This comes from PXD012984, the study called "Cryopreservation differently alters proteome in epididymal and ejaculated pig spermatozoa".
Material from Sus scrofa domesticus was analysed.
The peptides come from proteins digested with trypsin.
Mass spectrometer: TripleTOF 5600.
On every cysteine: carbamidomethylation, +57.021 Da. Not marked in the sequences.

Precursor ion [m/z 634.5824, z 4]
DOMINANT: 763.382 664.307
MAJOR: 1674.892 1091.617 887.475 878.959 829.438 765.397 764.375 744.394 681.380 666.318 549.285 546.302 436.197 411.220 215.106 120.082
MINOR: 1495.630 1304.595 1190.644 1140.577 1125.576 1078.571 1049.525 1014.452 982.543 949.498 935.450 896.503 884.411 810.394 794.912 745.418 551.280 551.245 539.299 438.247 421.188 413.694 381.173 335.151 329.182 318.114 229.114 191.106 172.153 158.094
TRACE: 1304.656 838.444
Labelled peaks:
335.151 y2
436.197 y3
549.285 y4
664.307 y5
763.382 y6
539.299 b10++
744.394 b14++
158.094 y1-NH3
120.082 imm(F)
Candidate sequences:
* GKLTGM(ox)AFRVPTPDVSVVDLTCR [strong, 90%]
Molecular formula: C109H183N31O34S2
Intensity explained: 34%
Cleavages seen: 7 of 22
Observed mass: 2534.300 Da